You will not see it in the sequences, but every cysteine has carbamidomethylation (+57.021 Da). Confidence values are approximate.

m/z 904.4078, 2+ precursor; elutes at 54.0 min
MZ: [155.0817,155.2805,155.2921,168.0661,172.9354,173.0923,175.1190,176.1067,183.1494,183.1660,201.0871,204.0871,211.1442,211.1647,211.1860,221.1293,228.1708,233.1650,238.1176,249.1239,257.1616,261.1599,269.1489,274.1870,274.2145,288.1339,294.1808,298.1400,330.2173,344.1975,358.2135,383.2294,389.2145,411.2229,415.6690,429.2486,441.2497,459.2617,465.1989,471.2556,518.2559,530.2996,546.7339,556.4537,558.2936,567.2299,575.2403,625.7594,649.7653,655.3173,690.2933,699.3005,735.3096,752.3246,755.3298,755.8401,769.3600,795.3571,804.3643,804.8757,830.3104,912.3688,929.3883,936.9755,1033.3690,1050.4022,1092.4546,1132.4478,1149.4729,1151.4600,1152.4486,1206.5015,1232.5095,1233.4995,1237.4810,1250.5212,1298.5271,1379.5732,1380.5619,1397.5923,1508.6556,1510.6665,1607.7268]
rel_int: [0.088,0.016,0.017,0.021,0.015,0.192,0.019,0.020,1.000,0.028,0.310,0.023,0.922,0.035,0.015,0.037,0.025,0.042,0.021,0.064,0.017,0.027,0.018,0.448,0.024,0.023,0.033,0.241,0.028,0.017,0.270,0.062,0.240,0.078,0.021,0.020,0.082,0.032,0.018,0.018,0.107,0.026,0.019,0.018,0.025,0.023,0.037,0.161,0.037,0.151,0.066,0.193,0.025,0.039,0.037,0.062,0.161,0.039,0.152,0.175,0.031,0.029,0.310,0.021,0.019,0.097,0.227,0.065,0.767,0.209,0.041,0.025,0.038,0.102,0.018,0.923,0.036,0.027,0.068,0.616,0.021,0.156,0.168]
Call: AEPLFTGYCNHEDRV
Probability: 0.99
Other contenders: none
Modifications: only the fixed ones; Calculated mass: 1806.7995 Da; Precursor mass error: +0.8 ppm; Explained intensity: 86%; Bonds covered: 12 of 14; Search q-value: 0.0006; Residues the ladder does not order: A1-E2, R14-V15
Fragment assignments:
  274.1870 y2
  389.2145 y3
  518.2559 y4
  655.3173 y5
  769.3600 y6
  929.3883 y7
  465.1989 y7²⁺
  1092.4546 y8
  546.7339 y8²⁺
  1149.4729 y9
  575.2403 y9²⁺
  1250.5212 y10
  625.7594 y10²⁺
  1397.5923 y11
  699.3005 y11²⁺
  1510.6665 y12
  755.8401 y12²⁺
  1607.7268 y13
  804.3643 y13²⁺
  201.0871 b2
  298.1400 b3
  411.2229 b4
  558.2936 b5
  257.1616 y2-NH3
  752.3246 y6-NH3
  912.3688 y7-NH3
  1132.4478 y9-NH3
  1232.5095 y10-H2O
  1233.4995 y10-NH3
  1379.5732 y11-H2O
  1380.5619 y11-NH3
  690.2933 y11-H2O²⁺
  795.3571 y13-H2O²⁺
  173.0923 a2
  383.2294 a4
  530.2996 a5
  183.1494 int PL-CO
  211.1442 int PL
  221.1293 int FT-CO
  233.1650 int LF-CO
  249.1239 int FT
  261.1599 int LF
  358.2135 int PLF
  459.2617 int PLFT

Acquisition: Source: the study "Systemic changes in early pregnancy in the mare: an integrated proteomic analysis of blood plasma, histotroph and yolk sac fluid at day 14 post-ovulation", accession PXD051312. This sample is of Equus caballus origin. Protein cleavage by trypsin. Fragmentation method: HCD.